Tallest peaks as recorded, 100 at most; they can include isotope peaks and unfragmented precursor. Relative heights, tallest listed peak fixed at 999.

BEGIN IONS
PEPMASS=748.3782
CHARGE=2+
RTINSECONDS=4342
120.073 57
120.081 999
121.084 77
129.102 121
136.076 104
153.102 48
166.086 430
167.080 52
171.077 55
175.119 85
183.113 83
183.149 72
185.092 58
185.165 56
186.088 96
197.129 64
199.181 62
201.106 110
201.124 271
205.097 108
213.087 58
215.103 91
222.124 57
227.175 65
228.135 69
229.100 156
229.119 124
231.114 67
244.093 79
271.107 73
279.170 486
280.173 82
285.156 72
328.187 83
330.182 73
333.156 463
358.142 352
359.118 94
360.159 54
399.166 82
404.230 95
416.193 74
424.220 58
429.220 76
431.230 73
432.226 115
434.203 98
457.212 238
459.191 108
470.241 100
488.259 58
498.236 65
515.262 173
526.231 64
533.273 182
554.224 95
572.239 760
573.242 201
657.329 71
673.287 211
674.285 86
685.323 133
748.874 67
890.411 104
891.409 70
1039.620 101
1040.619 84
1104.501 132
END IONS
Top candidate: FGQVTPMEVDILF 0.99
Monoisotopic mass: 1494.7429 Da
Mass error: -0.7 ppm
Share of listed intensity explained: 60%
Backbone bonds with an ion: 8 of 12
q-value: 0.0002
Taxon: Mus musculus
Peptide ends: one end was not made by the enzyme
Stretches of unproven order: F1-G2, P6-E8, V9-D10
Explained peaks:
ion	m/z
y(1) +F	166.086
y(2) +L	279.170
b(2) +FG	205.097
b(3) +Q	333.156
b(4) +V	432.226
b(5) +T	533.273
b(8) +PME	890.411
b(10) +VD	1104.501
b(5)-18	515.262
a(4)	404.230
int GQV	285.156
int VDI	328.187
int PME	358.142
int MEV	360.159
int VTPM	429.220
int PMEV	457.212
int TPME	459.191
int PMEVD	572.239
int PMEVDI	685.323
imm F	120.081
imm F isotope	121.084
y(2) isotope	280.173
int PMEVD isotope	573.242
b(8) isotope	891.409

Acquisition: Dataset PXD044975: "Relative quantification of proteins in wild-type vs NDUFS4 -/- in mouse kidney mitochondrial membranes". The specimen is from Mus musculus. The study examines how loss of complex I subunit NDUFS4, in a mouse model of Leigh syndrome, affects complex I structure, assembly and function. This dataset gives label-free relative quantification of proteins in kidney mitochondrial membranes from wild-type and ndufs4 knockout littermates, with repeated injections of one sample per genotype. Recorded for this sample: material: kidney mitochondrial membranes; genotype: Ndufs4 knockout (-/-); health: Leigh syndrome model; time: age 4-5 weeks. Enzyme used for proteolysis: trypsin. Spectra were recorded on Q Exactive HF using HCD fragmentation.